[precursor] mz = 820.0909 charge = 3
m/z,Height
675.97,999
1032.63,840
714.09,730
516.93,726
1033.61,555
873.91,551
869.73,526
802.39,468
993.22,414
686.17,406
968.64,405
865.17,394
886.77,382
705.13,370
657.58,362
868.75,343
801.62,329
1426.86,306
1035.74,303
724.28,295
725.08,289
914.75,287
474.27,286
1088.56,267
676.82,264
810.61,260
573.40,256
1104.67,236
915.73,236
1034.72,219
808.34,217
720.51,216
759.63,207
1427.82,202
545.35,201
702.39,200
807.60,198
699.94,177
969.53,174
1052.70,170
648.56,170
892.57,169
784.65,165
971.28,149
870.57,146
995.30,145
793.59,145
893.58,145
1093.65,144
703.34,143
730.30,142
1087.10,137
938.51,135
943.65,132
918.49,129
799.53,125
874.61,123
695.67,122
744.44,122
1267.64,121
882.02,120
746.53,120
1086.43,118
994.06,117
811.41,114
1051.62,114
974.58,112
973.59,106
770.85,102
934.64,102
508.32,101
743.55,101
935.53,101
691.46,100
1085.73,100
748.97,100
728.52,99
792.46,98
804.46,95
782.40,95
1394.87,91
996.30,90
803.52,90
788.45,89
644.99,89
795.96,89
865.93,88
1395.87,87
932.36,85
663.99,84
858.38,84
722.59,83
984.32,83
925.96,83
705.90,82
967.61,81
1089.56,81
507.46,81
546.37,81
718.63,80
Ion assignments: [(474.27, "y4+"), (573.40, "y5+"), (720.51, "y6+"), (807.60, "y7+"), (1032.63, "y9+"), (516.93, "y9++"), (686.17, "y12++"), (743.55, "y13++"), (865.17, "y15++"), (914.75, "y16++"), (971.28, "y17++"), (1035.74, "y18++"), (730.30, "b7+"), (973.59, "b9+"), (1088.56, "b10+"), (657.58, "b12++"), (1426.86, "b13+"), (714.09, "b13++"), (943.65, "b17++"), (993.22, "b18++"), (705.13, "b13-H2O++"), (702.39, "y6-H2O+ or a7+"), (1033.61, "y9+ M+1"), (1089.56, "b10+ M+1"), (1427.82, "b13+ M+1")]
Sequences that fit: {"TGTEELVSRDPQLPQSFVPTTR": "99%"}
Modifications: none
Calculated mass: 2457.2500 Da
Precursor mass error: +0.4 ppm
Explained intensity: 38%
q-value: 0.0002
Protein match: Peptidylglycine alpha-amidating monooxygenase (PAM, A0A0S2C767)
Residues: 231-252
Residues the ladder does not order: T1-E4, S8-R9, P11-Q12, P14-Q15, P19-R22

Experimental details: This sample is of Chlamydomonas reinhardtii origin. Sample details: run type: fraction series; strain: UTEX 2337 (cell wall-less); material: whole cells; extract: nuclear extract (CelLytic PN kit); method: size exclusion fractionation (BioSep-SEC-s4000), Orbitrap Fusion; fraction: 27. Digestion of the proteins employed trypsin. The fragment scans are low resolution (about ±0.5 m/z).